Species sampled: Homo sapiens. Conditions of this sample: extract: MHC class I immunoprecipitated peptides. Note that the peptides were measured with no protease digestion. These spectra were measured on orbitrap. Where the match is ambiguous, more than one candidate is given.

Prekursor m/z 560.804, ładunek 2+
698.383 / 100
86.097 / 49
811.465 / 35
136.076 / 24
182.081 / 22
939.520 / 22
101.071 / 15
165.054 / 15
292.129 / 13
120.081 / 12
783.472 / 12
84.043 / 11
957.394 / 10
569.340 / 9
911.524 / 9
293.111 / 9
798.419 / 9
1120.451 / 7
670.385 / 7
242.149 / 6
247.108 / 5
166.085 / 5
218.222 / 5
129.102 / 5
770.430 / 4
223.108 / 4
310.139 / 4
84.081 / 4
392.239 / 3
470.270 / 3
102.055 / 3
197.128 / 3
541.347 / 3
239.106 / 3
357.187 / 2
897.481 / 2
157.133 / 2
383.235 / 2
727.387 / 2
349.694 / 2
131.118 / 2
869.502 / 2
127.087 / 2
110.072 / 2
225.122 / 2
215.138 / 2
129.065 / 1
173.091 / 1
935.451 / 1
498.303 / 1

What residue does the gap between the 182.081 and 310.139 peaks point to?
Spacing 128.058 -> glutamine (Q), residue mass 128.059.

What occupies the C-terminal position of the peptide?
Residue: tyrosine (Y).

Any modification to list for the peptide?
No.

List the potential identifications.
AERLVEIQY
Posterior probability: 99%

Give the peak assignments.
84.043 imm E-H2O
86.097 imm L/I
101.071 imm Q
102.055 imm E
136.076 imm Y
173.091 a2
182.081 y1
242.149 int. IQ
292.129 y2-H2O
293.111 y2-NH3
310.139 y2
349.694 b6++
357.187 b3
470.270 b4
498.303 int. ERLV
541.347 a5
569.340 b5
670.385 a6
698.383 b6
783.472 a7
811.465 b7
911.524 a8
939.520 b8

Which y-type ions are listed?
y1 and y2.

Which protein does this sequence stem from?
ARF GTPase-activating protein GIT2 (GIT2, Q14161), residues 216 to 224.

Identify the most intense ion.
Identity of m/z 698.383: b6 - the first 6 residues (AERLVE), charge 1+.

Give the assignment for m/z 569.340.
The peak at m/z 569.340 belongs to b5, i.e. the first 5 residues (AERLV), charge 1+.